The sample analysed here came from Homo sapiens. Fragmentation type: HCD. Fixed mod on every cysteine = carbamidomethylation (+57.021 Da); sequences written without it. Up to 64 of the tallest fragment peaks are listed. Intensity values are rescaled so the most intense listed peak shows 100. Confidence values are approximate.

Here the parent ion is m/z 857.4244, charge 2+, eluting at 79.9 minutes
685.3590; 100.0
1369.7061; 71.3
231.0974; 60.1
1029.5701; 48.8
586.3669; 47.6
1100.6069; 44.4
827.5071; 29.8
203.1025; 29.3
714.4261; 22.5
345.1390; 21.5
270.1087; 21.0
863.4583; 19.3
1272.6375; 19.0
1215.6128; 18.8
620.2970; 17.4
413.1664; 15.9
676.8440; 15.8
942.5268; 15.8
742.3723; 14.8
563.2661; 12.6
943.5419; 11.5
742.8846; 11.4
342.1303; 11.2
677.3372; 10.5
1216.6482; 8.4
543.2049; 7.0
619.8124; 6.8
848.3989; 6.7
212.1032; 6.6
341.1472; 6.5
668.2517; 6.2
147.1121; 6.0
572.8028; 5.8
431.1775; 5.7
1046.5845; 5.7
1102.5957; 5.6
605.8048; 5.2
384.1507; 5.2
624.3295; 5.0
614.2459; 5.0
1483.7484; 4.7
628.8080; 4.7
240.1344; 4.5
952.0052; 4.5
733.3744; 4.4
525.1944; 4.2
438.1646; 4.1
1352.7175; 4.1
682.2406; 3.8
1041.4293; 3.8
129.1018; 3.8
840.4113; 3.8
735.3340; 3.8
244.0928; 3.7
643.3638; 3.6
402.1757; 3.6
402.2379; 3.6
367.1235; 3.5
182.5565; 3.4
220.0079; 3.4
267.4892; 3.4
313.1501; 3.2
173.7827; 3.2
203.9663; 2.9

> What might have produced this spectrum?
TENPGDASDLQGRQLL
Probability correct: 99%

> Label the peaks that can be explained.
mz,ion
203.10,a2
212.10,NP internal
231.10,b2
244.09,EN internal
270.11,PGD internal
341.15,ENP internal
345.14,b3
384.15,NPGD internal
543.20,PGDASD internal
586.37,y5
614.25,b6
668.25,b7-NH3
676.84,y13-NH3++
685.36,y13++
714.43,y6
733.37,y14-H2O++
735.33,b14++
742.37,y14++
827.51,y7
942.53,y8
1029.57,y9
1100.61,y10
1272.64,y12
1369.71,y13
1483.75,y14

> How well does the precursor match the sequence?
That is an error of +0.8 ppm, since the calculated m/z is 857.4237.